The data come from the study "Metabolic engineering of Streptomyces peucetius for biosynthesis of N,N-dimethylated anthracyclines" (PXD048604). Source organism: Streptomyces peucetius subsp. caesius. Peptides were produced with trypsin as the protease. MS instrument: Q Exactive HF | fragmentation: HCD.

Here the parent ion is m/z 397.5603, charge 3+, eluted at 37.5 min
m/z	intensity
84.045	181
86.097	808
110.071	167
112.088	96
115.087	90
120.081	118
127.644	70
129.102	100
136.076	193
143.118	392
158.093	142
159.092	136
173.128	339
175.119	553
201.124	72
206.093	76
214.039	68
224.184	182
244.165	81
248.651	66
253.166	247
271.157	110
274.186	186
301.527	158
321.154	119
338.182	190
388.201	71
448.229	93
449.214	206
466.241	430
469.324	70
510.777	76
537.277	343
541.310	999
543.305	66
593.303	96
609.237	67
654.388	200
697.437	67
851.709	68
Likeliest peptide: [Carbamidomethyl]-LRVDLAQYR [0.65]; alternatively LRVD[Carbamidomethyl]LAQYR [0.20]
Measured neutral mass: 1189.659 Da
Ions assigned under the best match: {"84.05": "immonium Q-17", "86.10": "immonium L/I", "112.09": "immonium R-17", "136.08": "immonium Y", "143.12": "a1", "158.09": "y1-17", "175.12": "y1", "271.16": "b4^2", "321.15": "y2-17", "338.18": "y2", "448.23": "y3-18", "449.21": "y3-17", "466.24": "y3", "510.78": "y8^2", "537.28": "y4", "541.31": "b4", "654.39": "b5"}